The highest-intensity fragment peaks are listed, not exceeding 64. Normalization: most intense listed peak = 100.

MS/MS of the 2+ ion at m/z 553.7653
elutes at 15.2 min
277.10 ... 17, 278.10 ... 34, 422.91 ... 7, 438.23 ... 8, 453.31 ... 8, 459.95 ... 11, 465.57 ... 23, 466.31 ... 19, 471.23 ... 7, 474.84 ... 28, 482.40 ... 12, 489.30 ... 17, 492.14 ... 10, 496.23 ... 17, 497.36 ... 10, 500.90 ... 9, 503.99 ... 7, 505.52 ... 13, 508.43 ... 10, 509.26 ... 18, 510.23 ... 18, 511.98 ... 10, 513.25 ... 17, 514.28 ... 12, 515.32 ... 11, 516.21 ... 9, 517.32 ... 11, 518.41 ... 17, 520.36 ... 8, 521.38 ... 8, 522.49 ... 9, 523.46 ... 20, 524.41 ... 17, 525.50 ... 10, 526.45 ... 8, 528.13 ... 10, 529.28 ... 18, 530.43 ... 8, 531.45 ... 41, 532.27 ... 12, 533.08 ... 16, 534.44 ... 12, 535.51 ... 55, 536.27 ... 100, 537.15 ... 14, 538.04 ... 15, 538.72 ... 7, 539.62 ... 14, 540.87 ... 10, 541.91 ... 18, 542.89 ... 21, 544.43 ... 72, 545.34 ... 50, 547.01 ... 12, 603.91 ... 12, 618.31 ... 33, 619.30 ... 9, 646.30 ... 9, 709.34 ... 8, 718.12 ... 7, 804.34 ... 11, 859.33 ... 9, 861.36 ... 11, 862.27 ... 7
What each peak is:
| m/z | ion |
|---|---|
| 618.31 | y7+ |
| 804.34 | y8+ |
| 861.36 | y9+ |
| 474.84 | y10++ |
| 489.30 | b5+ |
| 471.23 | b5-H2O+ |
| 528.13 | b6-H2O+ |
| 544.43 | p-H2O++ |
| 619.30 | y7+ 13C |
| 862.27 | y9+ 13C |
Leading candidate: ASSGWGNATAGK
Reliability: highly likely, 90%
Modified residues: none
Formula: C46H71N15O17
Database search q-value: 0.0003
From protein: Solute carrier organic anion transporter family member 4A1 (Slco4a1, Q8K078)
Residues: 560-571
Protein's organism: Mus musculus
Observed mass: 1105.516 Da

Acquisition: Species of origin: Mus musculus. Sample details: material: pulmonary artery smooth muscle cells; genotype: BMPR2 mutant, PERK conditional knockout; treatment: hypoxia. Enzyme used for proteolysis: trypsin. For these measurements the instrument was Orbitrap Fusion ETD. Fragment masses are of low resolution, good to about 0.5 m/z.